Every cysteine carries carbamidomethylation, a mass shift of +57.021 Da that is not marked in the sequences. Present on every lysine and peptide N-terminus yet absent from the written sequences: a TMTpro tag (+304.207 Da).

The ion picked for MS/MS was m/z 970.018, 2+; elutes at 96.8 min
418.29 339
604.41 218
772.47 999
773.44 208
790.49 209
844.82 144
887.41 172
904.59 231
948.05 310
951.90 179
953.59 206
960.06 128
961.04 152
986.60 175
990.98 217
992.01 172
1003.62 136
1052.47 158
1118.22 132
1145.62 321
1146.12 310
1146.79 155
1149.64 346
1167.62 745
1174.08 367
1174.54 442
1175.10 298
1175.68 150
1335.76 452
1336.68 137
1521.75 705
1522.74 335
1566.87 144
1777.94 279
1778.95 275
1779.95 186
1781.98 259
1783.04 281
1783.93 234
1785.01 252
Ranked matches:
* LWGEYVDATNLTPR 99%
Molecular formula: C82[13C]7H136N20[15N]2O26 | Calculated monoisotopic mass: 1938.0172 Da | Explained intensity: 51% | Bonds covered: 7 of 13 | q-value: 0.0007 | Precursor neutral mass: 1938.021 Da | Specificity: one end was not made by the enzyme
Fragment annotation: {"418.29": "b1", "604.41": "b2", "772.47": "y7", "773.44": "y7 isotope", "790.49": "b4", "887.41": "y8", "953.59": "b5", "961.04": "prec-H2O++", "986.60": "y9", "1052.47": "b6", "1149.64": "y10", "1167.62": "b7", "1335.76": "y12", "1336.68": "y12 isotope", "1521.75": "y13", "1522.74": "y13 isotope", "1566.87": "b11"}

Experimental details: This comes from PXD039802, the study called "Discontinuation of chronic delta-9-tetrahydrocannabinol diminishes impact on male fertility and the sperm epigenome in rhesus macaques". The origin of the sample is Macaca mulatta. Sample details: run type: fraction series; material: seminal fluid; mixed conditions: pre-THC, moderate THC, heavy THC and post-discontinuation samples plus pooled reference. The enzyme used for digestion was trypsin. Spectra were acquired on Orbitrap Fusion. Fragments were measured at unit resolution, so match them within 0.5 m/z.